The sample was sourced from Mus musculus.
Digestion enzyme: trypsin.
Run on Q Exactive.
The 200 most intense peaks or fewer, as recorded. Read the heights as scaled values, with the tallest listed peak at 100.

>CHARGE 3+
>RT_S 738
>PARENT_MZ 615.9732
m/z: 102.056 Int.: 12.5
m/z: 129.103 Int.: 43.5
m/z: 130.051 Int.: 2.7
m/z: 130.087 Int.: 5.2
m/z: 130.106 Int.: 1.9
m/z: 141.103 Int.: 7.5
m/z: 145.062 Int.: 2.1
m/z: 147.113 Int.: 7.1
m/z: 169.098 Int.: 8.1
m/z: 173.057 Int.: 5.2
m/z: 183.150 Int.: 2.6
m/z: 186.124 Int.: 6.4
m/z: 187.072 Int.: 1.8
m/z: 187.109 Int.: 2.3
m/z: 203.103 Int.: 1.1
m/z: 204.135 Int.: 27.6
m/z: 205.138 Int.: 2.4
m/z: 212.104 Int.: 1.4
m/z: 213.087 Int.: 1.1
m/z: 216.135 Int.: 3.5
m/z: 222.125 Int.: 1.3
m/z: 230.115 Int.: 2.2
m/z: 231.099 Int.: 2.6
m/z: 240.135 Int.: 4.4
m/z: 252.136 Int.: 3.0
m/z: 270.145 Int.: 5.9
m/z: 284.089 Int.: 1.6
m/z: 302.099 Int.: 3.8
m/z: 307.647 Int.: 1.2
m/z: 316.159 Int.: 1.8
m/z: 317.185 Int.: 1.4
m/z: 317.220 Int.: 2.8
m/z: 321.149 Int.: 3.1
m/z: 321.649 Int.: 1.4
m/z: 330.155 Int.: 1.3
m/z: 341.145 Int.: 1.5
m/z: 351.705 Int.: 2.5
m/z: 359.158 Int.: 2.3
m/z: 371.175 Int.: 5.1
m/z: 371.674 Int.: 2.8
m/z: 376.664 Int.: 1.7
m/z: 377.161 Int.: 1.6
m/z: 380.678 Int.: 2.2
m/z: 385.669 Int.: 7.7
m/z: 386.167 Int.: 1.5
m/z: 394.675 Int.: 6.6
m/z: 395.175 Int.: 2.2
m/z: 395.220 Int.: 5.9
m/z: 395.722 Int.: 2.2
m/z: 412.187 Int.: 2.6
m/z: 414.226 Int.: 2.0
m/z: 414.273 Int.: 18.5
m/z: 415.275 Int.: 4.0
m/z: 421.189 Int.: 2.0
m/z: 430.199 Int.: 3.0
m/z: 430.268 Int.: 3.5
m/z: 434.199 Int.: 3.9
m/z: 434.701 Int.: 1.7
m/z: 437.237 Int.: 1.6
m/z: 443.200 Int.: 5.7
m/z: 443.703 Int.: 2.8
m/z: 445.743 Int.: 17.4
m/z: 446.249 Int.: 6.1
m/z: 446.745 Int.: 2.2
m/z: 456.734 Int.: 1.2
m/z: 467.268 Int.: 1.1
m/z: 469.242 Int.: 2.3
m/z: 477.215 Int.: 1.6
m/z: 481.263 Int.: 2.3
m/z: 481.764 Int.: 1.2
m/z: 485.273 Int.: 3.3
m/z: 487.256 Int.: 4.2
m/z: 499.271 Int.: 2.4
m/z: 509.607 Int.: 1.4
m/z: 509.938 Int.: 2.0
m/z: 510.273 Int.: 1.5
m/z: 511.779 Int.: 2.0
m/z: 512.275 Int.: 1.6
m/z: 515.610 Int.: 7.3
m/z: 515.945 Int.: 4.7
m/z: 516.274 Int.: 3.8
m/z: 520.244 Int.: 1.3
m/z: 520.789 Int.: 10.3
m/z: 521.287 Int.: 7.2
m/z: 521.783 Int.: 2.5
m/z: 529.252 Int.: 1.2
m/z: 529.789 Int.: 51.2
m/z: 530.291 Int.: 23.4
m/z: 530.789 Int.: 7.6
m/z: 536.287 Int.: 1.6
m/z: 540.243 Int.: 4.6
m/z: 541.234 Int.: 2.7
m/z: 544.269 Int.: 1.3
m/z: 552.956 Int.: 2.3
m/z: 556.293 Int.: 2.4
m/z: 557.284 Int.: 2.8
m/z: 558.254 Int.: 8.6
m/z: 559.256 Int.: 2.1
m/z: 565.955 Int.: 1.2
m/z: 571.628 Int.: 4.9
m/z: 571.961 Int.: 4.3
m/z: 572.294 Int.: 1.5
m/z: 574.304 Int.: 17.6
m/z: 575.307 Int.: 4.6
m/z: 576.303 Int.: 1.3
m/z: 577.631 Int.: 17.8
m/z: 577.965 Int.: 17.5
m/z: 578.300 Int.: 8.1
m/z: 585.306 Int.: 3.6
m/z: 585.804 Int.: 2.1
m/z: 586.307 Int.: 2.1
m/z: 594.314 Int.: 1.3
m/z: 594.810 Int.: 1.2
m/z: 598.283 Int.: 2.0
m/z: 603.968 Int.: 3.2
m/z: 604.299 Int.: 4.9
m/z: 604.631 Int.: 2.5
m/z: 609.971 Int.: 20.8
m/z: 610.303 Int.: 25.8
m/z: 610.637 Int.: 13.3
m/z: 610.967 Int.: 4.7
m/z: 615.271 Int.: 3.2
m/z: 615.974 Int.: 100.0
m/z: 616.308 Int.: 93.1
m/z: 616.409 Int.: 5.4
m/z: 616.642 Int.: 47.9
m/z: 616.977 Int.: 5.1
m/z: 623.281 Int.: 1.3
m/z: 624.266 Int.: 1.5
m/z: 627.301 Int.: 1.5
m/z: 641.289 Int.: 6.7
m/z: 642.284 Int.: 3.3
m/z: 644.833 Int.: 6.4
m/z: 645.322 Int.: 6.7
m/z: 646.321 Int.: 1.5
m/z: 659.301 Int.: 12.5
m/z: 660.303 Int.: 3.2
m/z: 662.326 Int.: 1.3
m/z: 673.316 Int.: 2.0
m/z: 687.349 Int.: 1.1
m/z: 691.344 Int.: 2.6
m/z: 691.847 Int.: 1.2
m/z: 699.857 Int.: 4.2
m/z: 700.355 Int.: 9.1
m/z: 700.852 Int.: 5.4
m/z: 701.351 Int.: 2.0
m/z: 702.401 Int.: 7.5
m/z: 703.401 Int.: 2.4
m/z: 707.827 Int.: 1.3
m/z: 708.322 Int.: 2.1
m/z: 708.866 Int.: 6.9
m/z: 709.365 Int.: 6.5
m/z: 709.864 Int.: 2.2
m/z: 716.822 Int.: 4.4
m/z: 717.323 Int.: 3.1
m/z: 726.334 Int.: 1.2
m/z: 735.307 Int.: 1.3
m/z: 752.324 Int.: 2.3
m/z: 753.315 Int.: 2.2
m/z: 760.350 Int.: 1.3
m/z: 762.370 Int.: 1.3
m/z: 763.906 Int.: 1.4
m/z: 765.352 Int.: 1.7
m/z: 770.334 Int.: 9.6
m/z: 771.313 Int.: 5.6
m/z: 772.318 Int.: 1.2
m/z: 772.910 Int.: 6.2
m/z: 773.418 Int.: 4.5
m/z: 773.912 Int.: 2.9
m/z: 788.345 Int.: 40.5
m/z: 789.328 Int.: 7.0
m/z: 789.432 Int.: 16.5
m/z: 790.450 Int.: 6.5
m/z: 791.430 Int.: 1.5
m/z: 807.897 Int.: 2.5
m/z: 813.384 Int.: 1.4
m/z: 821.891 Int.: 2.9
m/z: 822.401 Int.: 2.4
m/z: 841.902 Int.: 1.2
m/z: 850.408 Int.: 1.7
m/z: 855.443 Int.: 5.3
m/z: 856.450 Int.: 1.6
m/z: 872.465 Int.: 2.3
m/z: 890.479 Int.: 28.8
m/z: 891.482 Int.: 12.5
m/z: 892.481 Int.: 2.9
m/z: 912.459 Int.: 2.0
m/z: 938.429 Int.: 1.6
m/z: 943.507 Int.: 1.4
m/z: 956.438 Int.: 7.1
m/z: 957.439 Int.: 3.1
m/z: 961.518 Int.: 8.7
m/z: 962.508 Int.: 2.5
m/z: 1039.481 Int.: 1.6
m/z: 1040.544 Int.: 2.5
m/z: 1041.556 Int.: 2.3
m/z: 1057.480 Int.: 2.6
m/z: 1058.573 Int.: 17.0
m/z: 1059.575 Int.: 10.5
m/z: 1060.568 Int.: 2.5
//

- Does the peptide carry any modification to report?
  Yes, it has carbamidomethylation on C13.

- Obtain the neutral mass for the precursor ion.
  Neutral mass = 3 × (m/z − 1.00728) = 1844.898 Da.

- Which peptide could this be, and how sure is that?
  {"DGEKQTEPATSKC(cam)PIGK": "firm"}

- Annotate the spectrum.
  615.974 = prec^3+, 616.308 = prec^3+ isotope, 529.789 = y10^2+, 616.642 = prec^3+ 2nd isotope, 129.103 = y1-H2O, 788.345 = b7, 890.479 = y8, 204.135 = y2, 610.303 = prec-NH3^3+, 530.291 = y10^2+ isotope, 609.971 = prec-H2O^3+, 414.273 = y4, 577.631 = y16^3+, 574.304 = y5, 577.965 = y16^3+ isotope, 445.743 = y8^2+, 1058.573 = y10, 789.432 = y7, 610.637 = prec-NH3^3+ isotope, 659.301 = b6, 891.482 = y8 isotope, 102.056 = immonium E, 1059.575 = y10 isotope, 520.789 = y10-H2O^2+, 770.334 = b7-H2O, 700.355 = y13-NH3^2+, 961.518 = y9, 558.254 = b5, 169.098 = int. PA, 578.300 = y16^3+ 2nd isotope, 385.669 = b7-H2O^2+, 530.789 = y10^2+ 2nd isotope, 702.401 = y6, 141.103 = int. PA-CO, 515.610 = y14^3+, 521.287 = y10-H2O^2+ isotope, 956.438 = b9, 147.113 = y1, 708.866 = y13^2+, 641.289 = b6-H2O, 394.675 = b7^2+, 709.365 = y13^2+ isotope, 644.833 = y12^2+, 186.124 = y2-H2O, 772.910 = y14^2+, 446.249 = y8^2+ isotope, 270.145 = int. PAT, 395.220 = y7^2+, 443.200 = b8^2+, 771.313 = b7-NH3, 700.852 = y13-NH3^2+ isotope, 173.057 = b2, 130.087 = y1-NH3, 371.175 = int. C(cam)PI, 616.977 = prec^3+ 3rd isotope, 610.967 = prec-NH3^3+ 2nd isotope, 515.945 = y14^3+ isotope, 575.307 = y5 isotope, 540.243 = b5-H2O, 773.418 = y14^2+ isotope, 716.822 = b13^2+, 487.256 = int. EKQT, 699.857 = y13-H2O^2+, 415.275 = y4 isotope, 434.199 = b8-H2O^2+, 516.274 = y14^3+ 2nd isotope, 302.099 = b3, 585.306 = y11-H2O^2+, 216.135 = int. SK, 485.273 = int. PATSK, 660.303 = b6 isotope, 957.439 = b9 isotope, 717.323 = b13^2+ isotope, 321.149 = b6-H2O^2+, 430.199 = b4, 252.136 = int. PAT-H2O, 892.481 = y8 2nd isotope, 821.891 = b15^2+, 443.703 = b8^2+ isotope, 317.220 = y3, 412.187 = b4-H2O, 231.099 = int. TE, 1057.480 = b10, 351.705 = y6^2+, 205.138 = y2 isotope, 703.401 = y6 isotope, 499.271 = int. KC(cam)PI, 359.158 = int. QTE, 481.263 = y9^2+, 872.465 = y8-H2O, 187.109 = y2-NH3, 395.175 = b7^2+ isotope, 395.722 = y7^2+ isotope, 230.115 = int. QT, 709.864 = y13^2+ 2nd isotope, 708.322 = b13-H2O^2+ isotope, 559.256 = b5 isotope, 586.307 = y11-H2O^2+ 2nd isotope, 145.062 = a2, 585.804 = y11-H2O^2+ isotope, 701.351 = y13-NH3^2+ 2nd isotope, 130.106 = y1-H2O isotope, 187.072 = int. GE, 765.352 = b14^2+, 434.701 = b8-H2O^2+ isotope, 850.408 = b16^2+, 1039.481 = b10-H2O, 284.089 = b3-H2O, 938.429 = b9-H2O, 477.215 = int. TSKC(cam), 341.145 = int. QTE-H2O, 317.185 = int. TSK, 943.507 = y9-H2O, 212.104 = int. QT-H2O, 321.649 = b6-H2O^2+ isotope, 813.384 = b15-NH3^2+, 763.906 = y14-H2O^2+, 594.314 = y11^2+, 707.827 = b13-H2O^2+, 760.350 = a7, 520.244 = b10-H2O^2+, 330.155 = b6^2+, 481.764 = y9^2+ isotope, 772.318 = b7-NH3 isotope, 213.087 = int. TE-H2O, 203.103 = int. TE-CO